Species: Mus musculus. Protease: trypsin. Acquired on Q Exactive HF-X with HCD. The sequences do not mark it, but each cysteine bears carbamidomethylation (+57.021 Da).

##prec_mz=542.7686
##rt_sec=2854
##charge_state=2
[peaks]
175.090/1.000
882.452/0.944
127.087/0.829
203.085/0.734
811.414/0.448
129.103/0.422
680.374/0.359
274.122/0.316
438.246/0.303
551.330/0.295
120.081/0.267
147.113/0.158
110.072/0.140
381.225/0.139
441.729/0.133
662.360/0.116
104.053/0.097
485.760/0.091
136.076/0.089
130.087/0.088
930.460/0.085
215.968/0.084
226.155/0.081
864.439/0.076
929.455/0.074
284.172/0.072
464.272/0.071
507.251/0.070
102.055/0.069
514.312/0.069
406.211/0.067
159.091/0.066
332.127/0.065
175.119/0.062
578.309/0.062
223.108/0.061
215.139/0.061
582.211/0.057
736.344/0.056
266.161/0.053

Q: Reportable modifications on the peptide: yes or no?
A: No, there is none to report.

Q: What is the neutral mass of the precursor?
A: 1083.523 Da, the result of (m/z minus 1.00728) times 2.

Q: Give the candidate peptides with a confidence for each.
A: AMAMELGPHK
Estimated confidence: confident, 99%

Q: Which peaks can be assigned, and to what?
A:
a2: 175.090
y8: 882.452
b2: 203.085
y7: 811.414
y1-18: 129.103
y6: 680.374
b3: 274.122
y4: 438.246
y5: 551.330
y1: 147.113
H immonium: 110.072
y3: 381.225
y8^2: 441.729
y6-18: 662.360
M immonium: 104.053
y1-17: 130.087
y8-18: 864.439
y2: 284.172
y9^2: 507.251
E immonium: 102.055
y7^2: 406.211
AME internal: 332.127
y2-18: 266.161

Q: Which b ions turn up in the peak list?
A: b2 and b3.

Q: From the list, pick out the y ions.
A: y1, y2, y3, y4, y5, y6, y7, y8 and y9.